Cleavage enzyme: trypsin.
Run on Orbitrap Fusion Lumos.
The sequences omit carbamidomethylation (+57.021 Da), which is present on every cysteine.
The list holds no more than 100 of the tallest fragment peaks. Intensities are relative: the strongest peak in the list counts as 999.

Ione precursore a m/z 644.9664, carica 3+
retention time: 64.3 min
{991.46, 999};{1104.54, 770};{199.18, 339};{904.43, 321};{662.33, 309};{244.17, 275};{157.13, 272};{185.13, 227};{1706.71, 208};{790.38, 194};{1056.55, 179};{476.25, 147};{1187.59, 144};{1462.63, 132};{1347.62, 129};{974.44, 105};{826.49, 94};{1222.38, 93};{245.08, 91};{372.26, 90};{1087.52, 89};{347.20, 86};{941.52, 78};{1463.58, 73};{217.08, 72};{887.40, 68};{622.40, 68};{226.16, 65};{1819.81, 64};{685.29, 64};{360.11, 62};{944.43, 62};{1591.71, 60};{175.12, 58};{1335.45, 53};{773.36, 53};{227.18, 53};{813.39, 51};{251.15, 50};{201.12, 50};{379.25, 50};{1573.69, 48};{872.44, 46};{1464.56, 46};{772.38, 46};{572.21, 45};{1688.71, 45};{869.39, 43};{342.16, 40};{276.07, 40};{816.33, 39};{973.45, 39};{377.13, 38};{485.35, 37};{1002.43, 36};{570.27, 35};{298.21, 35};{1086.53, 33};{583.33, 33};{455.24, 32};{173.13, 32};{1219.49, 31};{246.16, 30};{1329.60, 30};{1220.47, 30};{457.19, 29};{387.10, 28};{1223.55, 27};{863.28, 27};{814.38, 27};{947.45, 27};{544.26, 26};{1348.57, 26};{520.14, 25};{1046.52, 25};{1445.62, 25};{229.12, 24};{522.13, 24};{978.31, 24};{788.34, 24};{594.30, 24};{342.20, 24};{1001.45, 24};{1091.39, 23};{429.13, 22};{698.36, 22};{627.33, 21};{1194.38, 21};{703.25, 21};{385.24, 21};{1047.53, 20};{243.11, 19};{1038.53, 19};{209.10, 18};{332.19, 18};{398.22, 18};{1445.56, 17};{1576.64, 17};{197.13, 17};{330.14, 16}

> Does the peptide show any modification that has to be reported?
None.

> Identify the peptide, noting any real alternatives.
IIDEDCMDDGFHLKPK
Est. probability: 99%
Next best: none close

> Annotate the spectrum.
199.18	a2
226.16	y2-H2O
227.18	b2
244.17	y2
342.16	internal-GFH
342.20	b3
360.11	internal-DED
372.26	y3
379.25	internal-HLK
398.22	internal-FHL
455.24	internal-GFHL
457.19	internal-DGFH
485.35	y4
520.14	internal-DEDC
522.13	internal-DCMD
594.30	y10++
622.40	y5
826.49	y7
941.52	y8
1038.53	y9-H2O
1056.55	y9
1187.59	y10
1329.60	y11-H2O
1347.62	y11
1445.62	y12-NH3
1462.63	y12
1573.69	y13-H2O
1688.71	y14-H2O
1706.71	y14
1819.81	y15